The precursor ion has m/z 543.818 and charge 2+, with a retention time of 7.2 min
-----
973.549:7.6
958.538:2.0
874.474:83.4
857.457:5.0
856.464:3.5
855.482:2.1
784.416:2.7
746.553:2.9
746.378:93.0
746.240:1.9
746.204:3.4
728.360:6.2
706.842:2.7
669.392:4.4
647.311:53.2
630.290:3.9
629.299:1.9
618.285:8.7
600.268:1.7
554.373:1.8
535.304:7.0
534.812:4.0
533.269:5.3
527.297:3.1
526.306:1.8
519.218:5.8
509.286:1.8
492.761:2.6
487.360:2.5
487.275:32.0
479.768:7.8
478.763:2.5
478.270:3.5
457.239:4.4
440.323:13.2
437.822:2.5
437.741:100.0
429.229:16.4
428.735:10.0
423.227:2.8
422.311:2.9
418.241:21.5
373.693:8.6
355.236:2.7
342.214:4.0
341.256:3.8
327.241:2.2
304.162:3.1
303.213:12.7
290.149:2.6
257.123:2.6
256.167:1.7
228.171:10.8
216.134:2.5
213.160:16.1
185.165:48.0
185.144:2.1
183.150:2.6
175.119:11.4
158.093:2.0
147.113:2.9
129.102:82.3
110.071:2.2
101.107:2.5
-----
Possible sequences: {"IVKVNDDRK": "confident"}
Molecular formula: C46H83N15O15; Calculated monoisotopic mass: 1085.6193 Da; Bond coverage: 8 of 8; Taxon: Akkermansia muciniphila; Neutral mass: 1085.621 Da; Order taken from the database: none
Marked peaks:
- y1, 147.113
- y2, 303.213
- y3, 418.241
- y4, 533.269
- y5, 647.311
- y6, 746.378
- y6 2+, 373.693
- y7, 874.474
- y7 2+, 437.741
- y8, 973.549
- y8 2+, 487.275
- b2, 213.160
- b3, 341.256
- b4, 440.323
- b6, 669.392
- b7, 784.416
- y1-H2O, 129.102
- y5-H2O, 629.299
- y5-NH3, 630.290
- y7-H2O, 856.464
- y7-H2O 2+, 428.735
- y7-NH3 2+, 429.229
- y8-H2O 2+, 478.270
- y8-NH3 2+, 478.763
- b4-H2O, 422.311
- a2, 185.165
- precursor-H2O 2+, 534.812
- precursor-NH3 2+, 535.304
- int(VK), 228.171
- int(VKV), 327.241
- int(KVN), 342.214
- int(KVND), 457.239
- imm K, 101.107

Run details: Species of origin: Akkermansia muciniphila ATCC BAA-835. Recorded for this sample: strain: MucT (ATCC BAA-835); material: cells; medium: basal medium; treatment: vehicle control; time: 12 h. Enzyme: trypsin. Mass spectrometer: Orbitrap Exploris 480. Fragmentation method: HCD.